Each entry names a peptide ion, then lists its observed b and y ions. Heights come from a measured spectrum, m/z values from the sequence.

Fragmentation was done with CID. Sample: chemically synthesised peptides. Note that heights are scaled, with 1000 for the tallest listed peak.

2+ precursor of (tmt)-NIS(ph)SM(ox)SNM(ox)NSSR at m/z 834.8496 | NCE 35
[262.15,60] <y2>,[344.21,230] <b1>,[349.18,130] <y3>,[406.17,20] <y7^2>,[457.30,300] <b2>
[463.23,90] <y4>,[523.21,10] <y9^2>,[606.70,50] <y10^2>,[610.26,160] <y5>,[624.30,60] <b3>
[663.25,200] <y11^2>,[711.33,100] <b4>,[724.30,340] <y6>,[811.34,570] <y7>,[858.36,110] <b5>
[958.37,110] <y8>,[1045.40,1000] <y9>,[1059.44,110] <b7>,[1206.47,50] <b8>,[1212.40,120] <y10>
[1320.52,30] <b9>,[1325.49,90] <y11>,[1407.55,60] <b10>,[1494.58,10] <b11>

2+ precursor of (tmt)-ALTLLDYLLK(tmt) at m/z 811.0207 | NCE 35
[301.21,180] <b1>,[376.28,380] <y1>,[414.29,210] <b2>,[489.36,310] <y2>,[497.31,60] <y6^2>
[515.34,290] <b3>,[602.44,190] <y3>,[604.38,10] <y8^2>,[628.42,350] <b4>,[741.51,360] <b5>
[765.51,1000] <y4>,[856.53,860] <b6>,[880.53,380] <y5>,[993.62,330] <y6>,[1019.60,200] <b7>
[1106.70,190] <y7>,[1132.68,280] <b8>,[1207.75,240] <y8>,[1245.77,200] <b9>,[1320.83,160] <y9>

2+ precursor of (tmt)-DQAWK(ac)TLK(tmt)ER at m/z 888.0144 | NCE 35
[304.16,10] <y2>,[345.20,170] <b1>,[473.26,140] <b2>,[523.33,10] <y6^2>,[544.29,150] <b3>
[616.37,50] <y7^2>,[651.89,20] <y8^2>,[661.42,90] <y3>,[715.92,1000] <y9^2>,[730.37,120] <b4>
[736.44,120] <b8^2>,[774.50,90] <y4>,[800.96,270] <b9^2>,[875.55,120] <y5>,[900.48,100] <b5>
[1001.53,60] <b6>,[1045.66,160] <y6>,[1114.61,30] <b7>,[1231.74,150] <y7>,[1302.77,90] <y8>
[1430.83,100] <y9>,[1471.87,30] <b8>,[1600.91,130] <b9>

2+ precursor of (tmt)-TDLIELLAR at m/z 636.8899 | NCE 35
[246.16,30] <y2>,[331.22,70] <b1>,[359.24,30] <y3>,[446.24,1000] <b2>,[471.78,10] <y8^2>
[472.32,680] <y4>,[559.33,200] <b3>,[601.37,120] <y5>,[672.41,240] <b4>,[714.45,160] <y6>
[801.46,910] <b5>,[827.53,910] <y7>,[914.54,510] <b6>,[942.56,190] <y8>,[1027.62,280] <b7>
[1098.66,250] <b8>

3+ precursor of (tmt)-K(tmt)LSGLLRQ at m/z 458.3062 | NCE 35
[147.08,49] <y1>,[294.22,220] <b1^2>,[337.20,146] <y6^2>,[350.76,195] <b2^2>,[393.75,171] <y7^2>
[422.79,244] <b4^2>,[479.33,781] <b5^2>,[529.35,24] <y4>,[535.87,1000] <b6^2>,[586.37,171] <y5>
[587.43,73] <b1>,[613.92,122] <b7^2>,[673.40,171] <y6>,[786.48,146] <y7>,[787.54,49] <b3>

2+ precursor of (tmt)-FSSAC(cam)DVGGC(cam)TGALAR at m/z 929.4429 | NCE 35
[359.24,10] <y3>,[377.24,70] <b1>,[430.28,10] <y4>,[464.27,40] <b2>,[487.30,20] <y5>
[551.30,40] <b3>,[588.35,30] <y6>,[618.78,10] <y12^2>,[622.34,50] <b4>,[697.81,10] <y14^2>
[741.33,40] <y15^2>,[748.38,30] <y7>,[782.37,40] <b5>,[805.40,50] <y8>,[862.42,150] <y9>
[897.40,1000] <b6>,[961.49,480] <y10>,[996.47,110] <b7>,[1053.49,30] <b8>,[1076.52,60] <y11>
[1110.51,30] <b9>,[1236.55,80] <y12>,[1270.54,30] <b10>,[1307.58,50] <y13>,[1371.59,20] <b11>
[1394.62,80] <y14>,[1428.61,20] <b12>,[1481.65,130] <y15>,[1499.65,40] <b13>,[1612.73,30] <b14>
[1683.77,60] <b15>

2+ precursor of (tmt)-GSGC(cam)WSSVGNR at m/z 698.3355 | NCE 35
[287.19,51] <b1>,[289.16,77] <y2>,[310.16,103] <y6^2>,[346.18,256] <y3>,[374.22,179] <b2>
[403.20,26] <y7^2>,[431.25,179] <b3>,[445.25,231] <y4>,[483.22,51] <y8^2>,[511.73,77] <y9^2>
[532.28,205] <y5>,[555.24,231] <y10^2>,[591.28,564] <b4>,[619.32,1000] <y6>,[777.36,359] <b5>
[805.40,256] <y7>,[864.39,539] <b6>,[951.42,487] <b7>,[965.43,128] <y8>,[1022.45,359] <y9>
[1050.49,641] <b8>,[1107.51,154] <b9>,[1109.48,359] <y10>,[1221.55,667] <b10>

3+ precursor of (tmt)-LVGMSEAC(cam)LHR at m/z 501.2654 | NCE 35
[156.59,20] <y2^2>,[175.12,230] <y1>,[213.13,20] <y3^2>,[293.15,170] <y4^2>,[312.18,410] <y2>
[328.67,450] <y5^2>,[343.25,180] <b1>,[393.19,90] <y6^2>,[425.26,550] <y3>,[436.71,530] <y7^2>
[442.32,380] <b2>,[530.74,50] <y9^2>,[580.27,40] <y10^2>,[585.29,1000] <y4>,[630.38,960] <b4>
[656.33,890] <y5>,[664.34,470] <b10^2>,[717.42,390] <b5>,[785.37,220] <y6>,[846.46,500] <b6>
[872.40,160] <y7>,[917.50,210] <b7>,[1077.53,70] <b8>,[1190.61,70] <b9>

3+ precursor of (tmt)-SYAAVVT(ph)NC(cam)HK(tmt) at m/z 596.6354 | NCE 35
[257.17,305] <y2^2>,[317.20,28] <b1>,[337.19,222] <y3^2>,[376.28,750] <y1>,[394.21,1000] <y4^2>
[480.27,222] <b2>,[484.71,361] <y5^2>,[513.33,666] <y2>,[534.25,167] <y6^2>,[551.30,167] <b3>
[583.78,28] <y7^2>,[619.30,56] <y8^2>,[622.34,417] <b4>,[654.82,56] <y9^2>,[673.37,250] <y3>
[706.82,250] <b10^2>,[721.41,778] <b5>,[736.35,28] <y10^2>,[787.41,139] <y4>,[820.48,305] <b6>